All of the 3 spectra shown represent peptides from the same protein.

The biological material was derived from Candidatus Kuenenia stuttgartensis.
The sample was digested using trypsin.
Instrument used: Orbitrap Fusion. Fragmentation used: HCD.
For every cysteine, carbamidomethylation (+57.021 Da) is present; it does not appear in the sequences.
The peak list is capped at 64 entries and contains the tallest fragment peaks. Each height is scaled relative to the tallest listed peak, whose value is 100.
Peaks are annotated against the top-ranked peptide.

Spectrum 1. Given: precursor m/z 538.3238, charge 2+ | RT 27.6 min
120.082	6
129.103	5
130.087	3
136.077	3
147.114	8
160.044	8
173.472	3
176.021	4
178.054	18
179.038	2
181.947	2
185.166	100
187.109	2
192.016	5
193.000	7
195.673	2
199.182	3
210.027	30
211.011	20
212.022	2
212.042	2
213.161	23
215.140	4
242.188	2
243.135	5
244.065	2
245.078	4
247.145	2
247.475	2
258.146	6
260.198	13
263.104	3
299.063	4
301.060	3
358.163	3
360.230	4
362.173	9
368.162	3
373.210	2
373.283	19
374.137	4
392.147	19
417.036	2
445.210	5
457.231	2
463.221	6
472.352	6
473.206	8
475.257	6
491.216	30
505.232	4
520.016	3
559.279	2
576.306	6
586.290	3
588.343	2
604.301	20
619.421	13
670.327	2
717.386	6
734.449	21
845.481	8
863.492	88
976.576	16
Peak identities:
147.11	y1+ +K
260.20	y2+ +L
373.28	y3+ +I
472.35	y4+ +V
619.42	y5+ +F
734.45	y6+ +D
863.49	y7+ +E
976.58	y8+ +I
213.16	b2+ +VI
457.23	b4+ +ED
604.30	b5+ +F
129.10	y1-H2O+
130.09	y1-NH3+
242.19	y2-H2O+
845.48	y7-H2O+
586.29	b5-H2O+
185.17	a2+
576.31	a5+
215.14	int(IE-CO)
243.14	int(IE)
245.08	int(ED)
247.15	int(FV)
263.10	int(DF)
358.16	int(IED)
360.23	int(FVI)
362.17	int(DFV)
374.14	int(EDF-H2O)
392.15	int(EDF)
475.26	int(DFVI)
491.22	int(EDFV)
505.23	int(IEDF)
120.08	imm F
Plausible peptides:
  VIEDFVILK, probability 0.99

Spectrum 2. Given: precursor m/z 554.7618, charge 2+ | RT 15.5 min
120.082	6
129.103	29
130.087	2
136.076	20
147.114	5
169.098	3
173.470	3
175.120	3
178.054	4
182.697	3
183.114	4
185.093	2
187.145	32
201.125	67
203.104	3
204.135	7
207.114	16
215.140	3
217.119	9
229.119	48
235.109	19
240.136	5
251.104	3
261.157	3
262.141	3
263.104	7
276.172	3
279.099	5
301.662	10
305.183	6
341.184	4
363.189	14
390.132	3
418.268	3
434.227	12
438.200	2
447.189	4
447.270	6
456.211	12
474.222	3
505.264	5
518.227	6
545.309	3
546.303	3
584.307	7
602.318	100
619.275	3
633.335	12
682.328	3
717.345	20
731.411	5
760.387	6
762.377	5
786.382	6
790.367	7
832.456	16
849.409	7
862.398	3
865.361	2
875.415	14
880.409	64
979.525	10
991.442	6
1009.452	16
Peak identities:
147.11	y1+ +K
262.14	y2+ +D
363.19	y3+ +T
434.23	y4+ +A
505.26	y5+ +A
602.32	y6+ +P
301.66	y6++
717.35	y7+ +D
880.41	y8+ +Y
1009.45	y9+ +E
229.12	b2+ +VE
129.10	y1-H2O+
130.09	y1-NH3+
584.31	y6-H2O+
862.40	y8-H2O+
991.44	y9-H2O+
201.13	a2+
169.10	int(PA)
240.14	int(PAA)
251.10	int(YD-CO)
279.10	int(YD)
341.18	int(PAAT)
447.19	int(YDPA)
456.21	int(PAATD)
136.08	imm Y
Plausible peptides:
  VEYDPAATDK, probability 0.99

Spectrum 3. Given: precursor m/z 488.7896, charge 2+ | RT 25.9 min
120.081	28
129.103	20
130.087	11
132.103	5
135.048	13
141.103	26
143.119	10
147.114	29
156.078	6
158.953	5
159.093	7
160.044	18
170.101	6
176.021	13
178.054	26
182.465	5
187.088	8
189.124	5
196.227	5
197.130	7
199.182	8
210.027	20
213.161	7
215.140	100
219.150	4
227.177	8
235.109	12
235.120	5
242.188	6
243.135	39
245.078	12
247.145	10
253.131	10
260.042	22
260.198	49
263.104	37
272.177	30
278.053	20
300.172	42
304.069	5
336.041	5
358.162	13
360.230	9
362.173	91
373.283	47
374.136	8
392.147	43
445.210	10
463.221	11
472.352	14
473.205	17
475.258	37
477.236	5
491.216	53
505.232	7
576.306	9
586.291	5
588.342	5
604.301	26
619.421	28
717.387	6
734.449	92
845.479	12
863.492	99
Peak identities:
147.11	y1+ +K
260.20	y2+ +L
373.28	y3+ +I
472.35	y4+ +V
619.42	y5+ +F
734.45	y6+ +D
863.49	y7+ +E
243.14	b2+ +IE
358.16	b3+ +D
505.23	b4+ +F
604.30	b5+ +V
717.39	b6+ +I
129.10	y1-H2O+
130.09	y1-NH3+
242.19	y2-H2O+
845.48	y7-H2O+
586.29	b5-H2O+
215.14	a2+
477.24	a4+
576.31	a5+
199.18	int(IL-CO)
213.16	int(VI)
219.15	int(FV-CO)
227.18	int(IL)
235.11	int(DF-CO)
245.08	int(ED)
247.15	int(FV)
263.10	int(DF)
360.23	int(FVI)
362.17	int(DFV)
374.14	int(EDF-H2O)
392.15	int(EDF)
475.26	int(DFVI)
491.22	int(EDFV)
120.08	imm F
Plausible peptides:
  IEDFVILK, probability 0.99

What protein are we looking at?
Glutamate--tRNA ligase (gltX, Q1PYI5, Kuenenia stuttgartiensis).

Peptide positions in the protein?
VIEDFVILK (151-159), IEDFVILK (152-159), VEYDPAATDK (357-366).

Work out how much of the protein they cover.
19 of 462 amino acid residues (4%).